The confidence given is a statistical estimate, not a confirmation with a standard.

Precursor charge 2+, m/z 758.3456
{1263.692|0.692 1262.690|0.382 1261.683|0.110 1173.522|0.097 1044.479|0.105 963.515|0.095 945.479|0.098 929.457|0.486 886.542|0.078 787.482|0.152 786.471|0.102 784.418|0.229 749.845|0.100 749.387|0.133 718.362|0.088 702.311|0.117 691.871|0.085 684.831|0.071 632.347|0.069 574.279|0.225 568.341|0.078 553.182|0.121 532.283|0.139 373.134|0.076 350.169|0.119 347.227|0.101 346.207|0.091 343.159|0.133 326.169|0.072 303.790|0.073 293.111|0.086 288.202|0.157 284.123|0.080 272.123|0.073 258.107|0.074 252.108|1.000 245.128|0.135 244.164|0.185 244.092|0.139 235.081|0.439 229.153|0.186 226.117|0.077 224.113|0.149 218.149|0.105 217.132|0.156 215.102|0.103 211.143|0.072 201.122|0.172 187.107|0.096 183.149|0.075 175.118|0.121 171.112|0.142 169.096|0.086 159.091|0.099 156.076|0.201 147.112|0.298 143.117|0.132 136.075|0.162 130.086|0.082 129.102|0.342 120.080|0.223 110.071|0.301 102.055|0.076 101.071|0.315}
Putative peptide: VDQEDPNWWQAK (0.99)
Mods: none | Elemental formula: C68H94N18O22 | Theoretical neutral mass: 1514.6790 Da | Backbone bonds with an ion: 9 of 11 | Observed mass: 1514.677 Da
Explained peaks: imm. Q at 101.071, imm. E at 102.055, y1-H2O at 129.102, y1-NH3 at 130.086, y1 at 147.112, imm. W at 159.091, a2 at 187.107, y2-NH3 at 201.122, b2 at 215.102, y2 at 218.149, b3 at 343.159, y3 at 346.207, int(DQE) at 373.134, y4 at 532.283, y5 at 718.362, y7 at 929.457, y8 at 1044.479, y9 at 1173.522

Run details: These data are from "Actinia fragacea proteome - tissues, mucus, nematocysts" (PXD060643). Species of origin: Actinia fragacea. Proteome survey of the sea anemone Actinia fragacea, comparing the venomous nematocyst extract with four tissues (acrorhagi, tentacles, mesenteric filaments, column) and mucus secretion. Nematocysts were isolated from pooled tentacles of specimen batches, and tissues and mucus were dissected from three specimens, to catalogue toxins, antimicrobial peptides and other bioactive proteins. Sample details: extract: SDT buffer protein extract, trypsin digest. Protein digestion was performed with trypsin. Instrument used: Q Exactive HF. Fragmentation used: HCD.